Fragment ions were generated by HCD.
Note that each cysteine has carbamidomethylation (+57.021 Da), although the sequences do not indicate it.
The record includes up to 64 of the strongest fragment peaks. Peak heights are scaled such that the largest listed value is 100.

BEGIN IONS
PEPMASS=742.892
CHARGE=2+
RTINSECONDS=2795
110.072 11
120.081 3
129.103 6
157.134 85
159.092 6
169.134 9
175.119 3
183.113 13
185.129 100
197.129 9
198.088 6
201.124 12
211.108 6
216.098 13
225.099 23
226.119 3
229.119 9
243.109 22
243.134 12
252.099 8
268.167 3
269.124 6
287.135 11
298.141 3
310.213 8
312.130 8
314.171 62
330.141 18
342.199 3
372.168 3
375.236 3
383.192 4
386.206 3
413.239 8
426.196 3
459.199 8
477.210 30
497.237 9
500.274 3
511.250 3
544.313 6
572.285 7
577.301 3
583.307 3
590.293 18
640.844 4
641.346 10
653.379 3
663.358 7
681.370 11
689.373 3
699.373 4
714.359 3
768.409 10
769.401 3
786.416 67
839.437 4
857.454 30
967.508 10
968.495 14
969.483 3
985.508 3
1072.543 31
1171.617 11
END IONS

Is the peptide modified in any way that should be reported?
No modification to report.

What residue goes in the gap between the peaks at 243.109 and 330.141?
Measured gap 87.032 versus residue mass 87.032: a match to serine (S).

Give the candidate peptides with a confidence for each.
ALEVSQAPVIFSHS
Confidence: 99%
Alternative assignments: -

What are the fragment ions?
b2 at 185.129 | a2 at 157.134 | y7 at 786.416 | b3 at 314.171 | y10 at 1072.543 | y8 at 857.454 | y4 at 477.210 | y2-H2O at 225.099 | y2 at 243.109 | y3 at 330.141 | y5 at 590.293 | y9-NH3 at 968.495 | internal-SQ at 216.098 | internal-EV-CO at 201.124 | internal-LE at 243.134 | internal-PVIFSH at 681.370 | y11 at 1171.617 | immonium H at 110.072 | internal-SQA at 287.135 | y9-H2O at 967.508 | y7-H2O at 768.409 | internal-PV-CO at 169.134 | internal-EV at 229.119 | internal-PV at 197.129 | y4-H2O at 459.199 | b4 at 413.239 | internal-PVI at 310.213 | y3-H2O at 312.130 | y5-H2O at 572.285 | internal-EV-H2O at 211.108 | internal-SQ-H2O at 198.088 | internal-SQA-H2O at 269.124 | internal-PVIFS at 544.313 | b7 at 699.373 | y8-H2O at 839.437 | internal-APV at 268.167 | internal-FSH at 372.168 | internal-VSQA at 386.206 | b5 at 500.274 | y9 at 985.508 | y11-H2O(2+) at 577.301 | immonium F at 120.081